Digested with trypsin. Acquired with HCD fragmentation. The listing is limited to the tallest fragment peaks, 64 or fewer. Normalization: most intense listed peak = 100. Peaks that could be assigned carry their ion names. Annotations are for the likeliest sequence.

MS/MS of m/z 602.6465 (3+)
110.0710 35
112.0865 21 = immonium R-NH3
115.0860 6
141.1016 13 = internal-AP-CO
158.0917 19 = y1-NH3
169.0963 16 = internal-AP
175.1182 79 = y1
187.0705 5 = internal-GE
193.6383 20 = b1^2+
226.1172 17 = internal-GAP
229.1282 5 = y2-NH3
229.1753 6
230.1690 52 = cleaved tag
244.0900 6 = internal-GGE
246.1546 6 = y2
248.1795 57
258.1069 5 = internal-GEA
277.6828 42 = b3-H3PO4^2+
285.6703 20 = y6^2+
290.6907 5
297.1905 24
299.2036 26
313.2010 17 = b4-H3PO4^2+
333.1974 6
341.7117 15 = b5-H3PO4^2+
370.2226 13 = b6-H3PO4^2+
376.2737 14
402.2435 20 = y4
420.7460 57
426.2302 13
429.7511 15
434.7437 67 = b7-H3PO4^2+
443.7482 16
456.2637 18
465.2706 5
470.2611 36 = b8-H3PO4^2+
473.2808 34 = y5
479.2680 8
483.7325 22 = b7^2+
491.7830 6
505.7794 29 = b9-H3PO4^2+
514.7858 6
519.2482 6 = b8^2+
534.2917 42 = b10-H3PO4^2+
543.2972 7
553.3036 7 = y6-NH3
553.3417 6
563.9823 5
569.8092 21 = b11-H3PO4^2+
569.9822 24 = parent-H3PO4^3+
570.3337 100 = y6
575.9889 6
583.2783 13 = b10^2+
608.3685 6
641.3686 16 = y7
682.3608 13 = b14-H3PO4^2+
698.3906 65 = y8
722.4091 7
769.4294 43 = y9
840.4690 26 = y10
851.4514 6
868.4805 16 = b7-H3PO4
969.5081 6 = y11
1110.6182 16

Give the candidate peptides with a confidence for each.
[+229.1629]-RVS[+79.9663]AGGEAAGAPAGVAR (99%)

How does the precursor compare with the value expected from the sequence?
The expected m/z is 602.6455, making the error +1.6 ppm.

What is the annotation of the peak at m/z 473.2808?
m/z 473.2808 is y5: the last 5 residues (AGVAR), charge 1+.

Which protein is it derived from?
SAM domain-containing protein (CHLRE_02g111850v5, A0A2K3E336), residues 1205 to 1221.